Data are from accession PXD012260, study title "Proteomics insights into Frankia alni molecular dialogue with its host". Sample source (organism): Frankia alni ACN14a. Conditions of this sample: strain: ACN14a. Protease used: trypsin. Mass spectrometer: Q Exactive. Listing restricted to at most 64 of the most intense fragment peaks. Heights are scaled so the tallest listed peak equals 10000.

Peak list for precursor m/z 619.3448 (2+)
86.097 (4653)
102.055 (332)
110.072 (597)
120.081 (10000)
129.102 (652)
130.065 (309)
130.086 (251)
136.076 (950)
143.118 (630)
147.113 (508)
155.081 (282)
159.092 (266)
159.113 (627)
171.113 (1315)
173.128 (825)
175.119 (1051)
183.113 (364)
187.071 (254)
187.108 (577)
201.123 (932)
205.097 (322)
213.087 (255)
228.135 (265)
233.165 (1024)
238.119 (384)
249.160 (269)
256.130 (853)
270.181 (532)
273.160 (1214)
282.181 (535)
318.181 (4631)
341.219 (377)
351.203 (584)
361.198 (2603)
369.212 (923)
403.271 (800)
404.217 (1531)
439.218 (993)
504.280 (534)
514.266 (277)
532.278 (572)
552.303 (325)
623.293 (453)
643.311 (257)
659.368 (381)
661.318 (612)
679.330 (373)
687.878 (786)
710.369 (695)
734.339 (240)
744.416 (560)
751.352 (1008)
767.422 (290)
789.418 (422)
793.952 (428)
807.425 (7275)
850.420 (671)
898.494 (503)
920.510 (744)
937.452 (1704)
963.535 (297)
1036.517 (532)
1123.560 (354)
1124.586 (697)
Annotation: 86.097 is immonium L/I; 102.055 is immonium E; 120.081 is immonium F; 129.102 is y1-H2O; 130.086 is y1-NH3; 136.076 is immonium Y; 143.118 is a2; 147.113 is y1; 155.081 is PG internal; 171.113 is b2; 205.097 is GF internal; 238.119 is PGT-H2O internal; 256.130 is PGT internal; 318.181 is b3; 369.212 is LPGT internal; 404.217 is y7^2; 439.218 is y3; 532.278 is PGTLY internal; 552.303 is y4; 661.318 is PGTLYE internal; 710.369 is y6; 789.418 is y7-H2O; 807.425 is y7; 920.510 is y8
Best hit: LGFLPGTLYEK, probability 99%
Mods: none | Calculated mass: 1236.6754 Da | Precursor mass error: -0.3 ppm | Matched intensity: 62% | Bond coverage: 7 of 10 | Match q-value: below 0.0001 | Species: Frankia alni | Measured neutral mass: 1236.675 Da | Residues the ladder does not order: L1-G2, G6-T7, Y9-E10
Probable second peptide in the scan: LSVSVQFDWR, charge 2, m/z 618.82; its peaks: 175.119 is y1; 201.123 is b2; 361.198 is y2; 623.293 is y4; 751.352 is y5; 850.420 is y6; 937.452 is y7; 1036.517 is y8; 1123.560 is y9